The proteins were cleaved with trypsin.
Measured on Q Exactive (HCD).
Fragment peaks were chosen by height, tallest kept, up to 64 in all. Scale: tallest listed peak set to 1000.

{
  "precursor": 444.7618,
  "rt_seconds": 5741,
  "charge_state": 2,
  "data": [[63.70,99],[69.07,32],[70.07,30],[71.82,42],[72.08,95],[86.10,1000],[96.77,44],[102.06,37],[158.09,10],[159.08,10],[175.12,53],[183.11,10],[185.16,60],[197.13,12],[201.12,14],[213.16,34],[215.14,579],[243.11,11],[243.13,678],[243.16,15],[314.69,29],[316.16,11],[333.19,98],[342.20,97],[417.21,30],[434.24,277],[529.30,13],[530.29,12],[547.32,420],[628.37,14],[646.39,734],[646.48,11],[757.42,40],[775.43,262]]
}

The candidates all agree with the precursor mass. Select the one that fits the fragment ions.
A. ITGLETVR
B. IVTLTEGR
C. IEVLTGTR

C

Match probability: 0.99
Fragment matches: 72.08: imm. V; 86.10: imm. L/I; 102.06: imm. E; 158.09: y1-17; 159.08: internal TG; 175.12: y1; 185.16: internal VL-28; 213.16: internal VL; 215.14: a2; 243.13: b2; 314.69: y6-18^2+; 316.16: y3-17; 333.19: y3; 342.20: b3; 417.21: y4-17; 434.24: y4; 530.29: y5-17; 547.32: y5; 628.37: y6-18; 646.39: y6; 757.42: y7-18; 775.43: y7